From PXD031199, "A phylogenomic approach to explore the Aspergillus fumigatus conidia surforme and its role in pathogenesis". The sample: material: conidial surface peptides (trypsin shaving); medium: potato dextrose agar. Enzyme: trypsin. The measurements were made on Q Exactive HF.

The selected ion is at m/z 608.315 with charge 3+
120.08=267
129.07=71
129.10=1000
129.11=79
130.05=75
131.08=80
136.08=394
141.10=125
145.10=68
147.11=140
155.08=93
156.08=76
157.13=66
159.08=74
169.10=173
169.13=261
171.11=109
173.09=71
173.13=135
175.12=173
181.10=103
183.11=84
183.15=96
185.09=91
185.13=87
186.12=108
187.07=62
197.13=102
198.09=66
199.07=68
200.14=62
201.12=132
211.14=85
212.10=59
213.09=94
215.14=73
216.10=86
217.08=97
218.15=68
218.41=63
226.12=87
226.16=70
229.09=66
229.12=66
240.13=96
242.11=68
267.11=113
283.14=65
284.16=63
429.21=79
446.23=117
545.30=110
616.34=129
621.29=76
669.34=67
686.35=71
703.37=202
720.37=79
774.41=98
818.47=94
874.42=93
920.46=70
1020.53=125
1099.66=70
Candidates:
1. YKGGVSGALDTASAVNNAK (probable)
Mods: none | Cleavages seen: 8 of 18 | Specificity: one end was not made by the enzyme | Order taken from the database: Y1-A8, L9-T11
Ion assignments: 129.10: y1-H2O, 136.08: imm(Y), 147.11: y1, 198.09: internal SGA-H2O, 200.14: y2-H2O, 201.12: y2-NH3, 216.10: internal SGA, 218.15: y2, 429.21: y4-NH3, 446.23: y4, 545.30: y5, 616.34: y6, 686.35: y7-NH3, 703.37: y7, 720.37: b8, 774.41: y8